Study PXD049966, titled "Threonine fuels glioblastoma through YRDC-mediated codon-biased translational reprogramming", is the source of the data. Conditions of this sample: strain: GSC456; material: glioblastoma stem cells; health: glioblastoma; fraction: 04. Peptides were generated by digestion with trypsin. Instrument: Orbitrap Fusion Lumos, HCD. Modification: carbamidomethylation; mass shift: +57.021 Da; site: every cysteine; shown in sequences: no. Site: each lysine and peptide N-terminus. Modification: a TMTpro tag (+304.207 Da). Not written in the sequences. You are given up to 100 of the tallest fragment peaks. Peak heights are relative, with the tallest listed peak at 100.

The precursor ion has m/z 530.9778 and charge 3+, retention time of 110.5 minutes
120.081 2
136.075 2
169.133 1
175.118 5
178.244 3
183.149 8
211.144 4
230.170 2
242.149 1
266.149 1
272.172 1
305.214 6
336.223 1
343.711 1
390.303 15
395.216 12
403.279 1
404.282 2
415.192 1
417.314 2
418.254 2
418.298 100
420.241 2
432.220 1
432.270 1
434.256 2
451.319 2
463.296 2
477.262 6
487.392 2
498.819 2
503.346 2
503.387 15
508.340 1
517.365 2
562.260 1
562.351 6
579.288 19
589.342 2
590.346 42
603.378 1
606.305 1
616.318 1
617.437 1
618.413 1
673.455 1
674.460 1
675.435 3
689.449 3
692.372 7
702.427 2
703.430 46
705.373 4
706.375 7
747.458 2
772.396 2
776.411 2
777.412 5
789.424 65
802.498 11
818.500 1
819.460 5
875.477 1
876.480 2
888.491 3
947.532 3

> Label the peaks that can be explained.
120.081 is immonium F, 175.118 is y1, 183.149 is internal PI-CO, 211.144 is internal PI, 305.214 is tag ion, 395.216 is y6++, 415.192 is y3-NH3, 420.241 is b1, 432.220 is y3, 477.262 is b2, 562.260 is y4-NH3, 562.351 is a3, 579.288 is y4, 590.346 is b3, 675.435 is a4, 692.372 is y5, 703.430 is b4, 772.396 is y6-NH3, 789.424 is y6, 802.498 is b5, 888.491 is y7

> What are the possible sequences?
DGLIVPIFQER
Match confidence: 99%

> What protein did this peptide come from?
Tissue alpha-L-fucosidase (FUCA1, P04066), residues 344 to 354.